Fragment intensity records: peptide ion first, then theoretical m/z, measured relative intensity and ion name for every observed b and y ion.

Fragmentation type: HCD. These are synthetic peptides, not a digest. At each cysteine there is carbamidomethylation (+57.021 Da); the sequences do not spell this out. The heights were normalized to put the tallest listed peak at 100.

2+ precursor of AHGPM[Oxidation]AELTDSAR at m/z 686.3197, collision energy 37
209.103  100 b_2
266.125  28 b_3
333.188  46 y_3
549.263  18 y_5
650.801  17 y_12++
662.347  17 y_6
791.389  22 y_7
862.427  32 y_8
1163.536  26 y_11

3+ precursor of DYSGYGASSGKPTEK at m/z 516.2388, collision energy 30
147.113  16 y_1
189.105  2 y_3++
276.155  5 y_2
279.098  42 b_2
366.130  4 b_3
373.706  4 y_7++
417.222  13 y_8++
423.151  4 b_4
452.740  5 y_9++
474.256  32 y_4
481.251  42 y_10++
562.783  28 y_11++
591.293  27 y_12++
634.810  100 y_13++
636.281  6 b_13++
659.372  12 y_6
746.404  17 y_7
833.436  28 y_8
904.473  10 y_9
961.495  25 y_10

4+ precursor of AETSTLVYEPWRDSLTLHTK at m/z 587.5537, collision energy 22
147.113  5 y_1
201.087  37 b_2
302.135  7 b_3
451.914  18 y_11+++
549.283  14 y_13+++
582.305  40 y_14+++
603.298  16 b_6
620.000  8 y_15+++
653.683  8 y_16+++
677.367  100 y_11++
682.693  12 y_17+++
702.367  20 b_7
716.376  53 y_18+++
741.889  28 y_12++
823.420  99 y_13++
865.430  6 b_8
872.954  33 y_14++
929.497  13 y_15++
980.020  13 y_16++
1023.536  6 y_17++

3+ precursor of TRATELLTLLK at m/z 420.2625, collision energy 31
147.113  17 y_1
187.144  13 y_3++
215.624  1 b_4++
237.668  1 y_4++
258.156  4 b_2
260.197  29 y_2
280.145  2 b_5++
294.210  1 y_5++
329.193  3 b_3
336.687  1 b_6++
373.281  14 y_3
430.241  16 b_4
443.753  1 b_8++
474.329  47 y_4
559.283  100 b_5
587.413  30 y_5
672.367  48 b_6
700.497  7 y_6
785.452  4 b_7
886.499  1 b_8

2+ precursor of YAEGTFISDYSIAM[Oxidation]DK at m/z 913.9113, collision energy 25
147.113  2 y_1
235.108  30 b_2
262.140  7 y_2
364.150  15 b_3
409.175  9 y_3
421.172  6 b_4
480.212  27 y_4
522.219  12 b_5
523.229  2 y_9++
593.296  8 y_5
653.305  1 y_11++
669.288  13 b_6
680.328  16 y_6
732.340  1 y_13++
782.372  12 b_7
796.861  13 y_14++
832.380  3 y_15++
843.392  15 y_7
869.404  2 b_8
958.419  17 y_8
984.431  4 b_9
1045.451  100 y_9
1147.494  2 b_10
1158.535  47 y_10
1305.603  36 y_11
1347.610  1 b_12
1406.651  9 y_12
1418.647  1 b_13
1463.672  20 y_13
1592.715  6 y_14
1663.752  1 y_15

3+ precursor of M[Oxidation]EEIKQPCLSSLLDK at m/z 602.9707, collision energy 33
147.113  36 y_1
262.140  41 y_2
277.085  34 b_2
375.224  23 y_3
406.128  36 b_3
436.713  3 b_7++
488.308  12 y_4
516.773  48 y_9++
519.212  12 b_4
573.270  3 b_9++
575.340  45 y_5
580.803  4 y_10++
644.850  21 y_11++
647.307  10 b_5
662.372  67 y_6
701.392  14 y_12++
765.913  10 y_13++
830.435  6 y_14++
935.487  23 y_8
1032.539  100 y_9
1160.598  9 y_10
1288.693  3 y_11

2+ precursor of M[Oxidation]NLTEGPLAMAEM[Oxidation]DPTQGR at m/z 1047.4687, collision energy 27
232.140  17 y_2
262.086  70 b_2
375.170  82 b_3
476.217  12 b_4
558.299  91 y_5
662.281  13 b_6
673.326  16 y_6
716.832  11 y_13++
820.362  17 y_7
949.404  44 y_8
1020.441  67 y_9
1151.482  89 y_10
1222.519  41 y_11
1432.656  68 y_13
1489.677  100 y_14
1618.720  43 y_15
1719.768  36 y_16

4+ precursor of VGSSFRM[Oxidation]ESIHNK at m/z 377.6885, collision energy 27
131.081  3 y_2++
147.113  34 y_1
157.097  10 b_2
261.156  27 y_2
398.215  28 y_3
422.208  21 y_10+++
451.219  26 y_11+++
470.226  21 y_12+++
511.299  14 y_4
515.759  17 y_8++
589.293  43 y_9++
598.331  9 y_5
624.296  18 b_11++
632.809  100 y_10++

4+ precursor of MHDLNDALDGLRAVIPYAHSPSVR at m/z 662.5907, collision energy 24
175.119  12 y_1
269.107  91 b_2
341.685  26 y_6++
377.204  7 y_7++
384.134  13 b_3
458.272  29 y_4
507.262  24 y_9++
541.642  34 y_15+++
545.304  34 y_5
632.321  11 b_17+++
641.358  28 y_18+++
679.701  9 y_19+++
682.363  22 y_6
701.686  18 b_19+++
717.715  22 y_20+++
730.697  17 b_20+++
753.400  13 y_7
755.410  24 y_21+++
761.378  14 b_14++
793.752  100 y_22+++
811.960  6 y_15++
817.920  30 b_15++
839.438  26 y_23+++
866.446  8 b_16++
916.464  8 y_8
983.496  19 b_18++
1013.516  12 y_9
1025.436  11 b_9

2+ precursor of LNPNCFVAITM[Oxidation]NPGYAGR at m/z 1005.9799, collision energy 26
175.119  2 y_1
228.134  5 b_2
232.140  4 y_2
303.178  7 y_3
439.230  1 b_4
523.262  1 y_5
599.261  4 b_5
620.315  15 y_6
734.358  7 y_7
746.329  4 b_6
845.397  9 b_7
881.393  7 y_8
892.416  100 y_16++
916.435  8 b_8
949.438  2 y_17++
982.441  39 y_9
1029.519  8 b_9
1095.525  15 y_10
1166.562  32 y_11
1265.631  10 y_12
1412.699  7 y_13
1572.730  1 y_14

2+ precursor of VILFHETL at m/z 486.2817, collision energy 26
132.102  14 y_1
213.160  38 b_2
233.150  7 y_2
326.244  2 b_3
362.192  2 y_3
370.211  1 b_6++
380.205  3 y_6++
436.747  3 y_7++
499.251  21 y_4
646.320  17 y_5
759.404  100 y_6
840.461  10 b_7
872.488  20 y_7

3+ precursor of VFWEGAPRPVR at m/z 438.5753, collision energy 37
175.119  44 y_1
186.124  1 y_3++
247.144  6 b_2
264.174  1 y_4++
274.187  1 y_2
312.701  14 y_5++
348.219  4 y_6++
371.240  25 y_3
376.730  68 y_7++
441.251  47 y_8++
534.291  100 y_9++
607.825  38 y_10++
624.394  5 y_5
695.431  1 y_6
752.453  9 y_7
881.495  7 y_8
1040.531  1 b_9
1067.574  1 y_9